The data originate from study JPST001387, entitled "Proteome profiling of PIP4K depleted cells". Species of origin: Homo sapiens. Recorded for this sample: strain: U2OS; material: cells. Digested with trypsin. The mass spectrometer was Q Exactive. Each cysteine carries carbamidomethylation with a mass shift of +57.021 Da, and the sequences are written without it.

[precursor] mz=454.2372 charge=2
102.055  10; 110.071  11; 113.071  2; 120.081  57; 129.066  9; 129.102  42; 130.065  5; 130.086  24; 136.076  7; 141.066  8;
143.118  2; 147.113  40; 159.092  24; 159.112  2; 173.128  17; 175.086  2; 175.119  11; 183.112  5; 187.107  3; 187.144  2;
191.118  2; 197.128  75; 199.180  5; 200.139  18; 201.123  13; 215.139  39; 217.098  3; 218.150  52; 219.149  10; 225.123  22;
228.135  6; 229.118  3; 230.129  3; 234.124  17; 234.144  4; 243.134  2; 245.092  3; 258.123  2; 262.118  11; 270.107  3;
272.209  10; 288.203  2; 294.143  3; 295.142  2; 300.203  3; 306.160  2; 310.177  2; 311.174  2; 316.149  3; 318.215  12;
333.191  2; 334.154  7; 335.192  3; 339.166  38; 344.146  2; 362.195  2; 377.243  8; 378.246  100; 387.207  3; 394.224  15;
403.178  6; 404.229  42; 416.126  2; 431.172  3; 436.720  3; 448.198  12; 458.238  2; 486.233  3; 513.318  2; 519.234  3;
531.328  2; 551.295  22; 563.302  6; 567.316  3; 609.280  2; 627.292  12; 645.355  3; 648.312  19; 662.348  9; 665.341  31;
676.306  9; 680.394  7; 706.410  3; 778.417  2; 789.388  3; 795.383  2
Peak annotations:
* 147.113 = y1
* 218.150 = y2
* 404.229 = y3
* 551.295 = y4
* 665.341 = y5
* 778.417 = y6
* 243.134 = b2
* 129.102 = y1-H2O
* 130.086 = y1-NH3
* 200.139 = y2-H2O
* 201.123 = y2-NH3
* 387.207 = y3-NH3
* 648.312 = y5-NH3
* 225.123 = b2-H2O
* 339.166 = b3-H2O
* 486.233 = b4-H2O
* 102.055 = a1
* 215.139 = a2
* 228.135 = int(LN)
* 230.129 = int(WA-CO)
* 234.124 = int(NF-CO)
* 258.123 = int(WA)
* 262.118 = int(NF)
* 306.160 = int(FW-CO)
* 334.154 = int(FW)
* 448.198 = int(NFW)
* 519.234 = int(NFWA)
* 120.081 = imm F
* 159.092 = imm W
Best hit: ELNFWAK - secure, 99%
PTMs: none; Calculated mass: 906.4600 Da; Share of listed intensity explained: 56%; Bond coverage: 6 of 6; Protein match: Mitochondrial disaggregase (CLPB, Q9H078); Organism: Homo sapiens; Neutral mass: 906.460 Da; Order taken from the database: none